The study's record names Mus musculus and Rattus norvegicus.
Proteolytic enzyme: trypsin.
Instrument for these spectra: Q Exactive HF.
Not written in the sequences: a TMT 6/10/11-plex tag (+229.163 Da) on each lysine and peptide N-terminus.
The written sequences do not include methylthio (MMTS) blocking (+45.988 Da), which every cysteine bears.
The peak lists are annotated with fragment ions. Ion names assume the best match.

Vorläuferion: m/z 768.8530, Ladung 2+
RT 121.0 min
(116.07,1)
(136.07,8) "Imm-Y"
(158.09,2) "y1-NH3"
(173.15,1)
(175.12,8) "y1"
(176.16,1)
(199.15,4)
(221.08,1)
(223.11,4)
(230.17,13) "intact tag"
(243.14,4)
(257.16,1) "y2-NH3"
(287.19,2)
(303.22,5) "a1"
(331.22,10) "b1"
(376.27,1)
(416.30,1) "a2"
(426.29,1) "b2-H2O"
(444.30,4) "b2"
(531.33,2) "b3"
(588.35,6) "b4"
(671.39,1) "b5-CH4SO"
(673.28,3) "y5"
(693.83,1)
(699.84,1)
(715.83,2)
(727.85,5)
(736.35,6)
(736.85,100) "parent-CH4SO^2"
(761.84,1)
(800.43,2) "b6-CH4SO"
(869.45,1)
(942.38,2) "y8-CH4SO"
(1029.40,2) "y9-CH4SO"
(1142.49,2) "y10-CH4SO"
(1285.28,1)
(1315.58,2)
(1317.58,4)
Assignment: TLSGM(+15.99)ESYCVR
Probability: 99%
Modifications: oxidation on M5; Chemical formula: C60[13C]4H106N15[15N]O21S3; Calculated mass: 1535.6985 Da; Error: -4.6 ppm; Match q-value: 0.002; Observed mass: 1535.691 Da; Order not fixed by the main ion series: M5-E6, S7-V10